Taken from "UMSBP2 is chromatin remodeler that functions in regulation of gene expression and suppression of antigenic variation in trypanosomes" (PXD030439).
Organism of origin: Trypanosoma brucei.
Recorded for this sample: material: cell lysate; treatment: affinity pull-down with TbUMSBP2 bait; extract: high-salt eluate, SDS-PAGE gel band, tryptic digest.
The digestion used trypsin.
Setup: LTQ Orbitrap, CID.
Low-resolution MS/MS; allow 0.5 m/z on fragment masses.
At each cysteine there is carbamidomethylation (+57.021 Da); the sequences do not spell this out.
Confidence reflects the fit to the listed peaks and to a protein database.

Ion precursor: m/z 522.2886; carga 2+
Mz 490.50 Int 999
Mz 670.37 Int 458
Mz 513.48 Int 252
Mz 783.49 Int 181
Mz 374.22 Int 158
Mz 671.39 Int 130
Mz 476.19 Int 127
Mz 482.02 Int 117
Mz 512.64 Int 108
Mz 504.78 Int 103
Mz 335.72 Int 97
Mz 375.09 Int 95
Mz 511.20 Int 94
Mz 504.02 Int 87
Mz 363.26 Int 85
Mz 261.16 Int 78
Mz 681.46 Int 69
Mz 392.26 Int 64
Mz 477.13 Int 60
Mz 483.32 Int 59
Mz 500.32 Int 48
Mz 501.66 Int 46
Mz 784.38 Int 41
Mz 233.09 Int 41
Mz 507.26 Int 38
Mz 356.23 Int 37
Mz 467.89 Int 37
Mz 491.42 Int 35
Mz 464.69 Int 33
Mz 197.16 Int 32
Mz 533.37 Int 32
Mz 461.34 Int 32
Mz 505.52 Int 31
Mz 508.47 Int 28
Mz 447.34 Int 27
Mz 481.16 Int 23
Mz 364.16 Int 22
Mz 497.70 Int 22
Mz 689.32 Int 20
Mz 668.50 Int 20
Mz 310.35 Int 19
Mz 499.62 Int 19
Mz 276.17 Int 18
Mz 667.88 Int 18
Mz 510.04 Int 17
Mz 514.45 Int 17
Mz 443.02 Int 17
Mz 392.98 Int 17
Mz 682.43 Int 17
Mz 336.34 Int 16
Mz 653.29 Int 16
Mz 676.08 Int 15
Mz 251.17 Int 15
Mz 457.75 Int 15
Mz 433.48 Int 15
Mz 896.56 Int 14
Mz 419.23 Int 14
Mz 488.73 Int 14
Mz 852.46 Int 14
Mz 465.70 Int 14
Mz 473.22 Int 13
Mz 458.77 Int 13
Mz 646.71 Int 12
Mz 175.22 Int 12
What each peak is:
  363.26 y3+ +STR
  476.19 y4+ +I
  533.37 y5+ +G
  670.37 y6+ +H
  335.72 y6++
  783.49 y7+ +L
  392.26 y7++
  261.16 b2+ +M[Oxidation]L
  374.22 b3+ +L
  511.20 b4+ +H
  681.46 b6+ +GI
  356.23 b3-H2O+
  233.09 a2+
  483.32 a4+
  513.48 prec-H2O++
  364.16 y3+ iso1
  671.39 y6+ iso1
  682.43 b6+ iso1
  784.38 y7+ iso1
Potential peptides:
#1 M[Oxidation]LLHGISTR | high
Modified residues: oxidation on M1
Molecular formula: C44H78N14O13S
Calculated mass: 1042.5594 Da
Error: +3.2 ppm
Intensity explained: 46%
Bonds covered: 5 of 8
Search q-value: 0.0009
Protein match: glycine--tRNA ligase (Tb11.01.1400, Q383W5)
Measured neutral mass: 1042.563 Da
Stretches of unproven order: M1-L2, S7-R9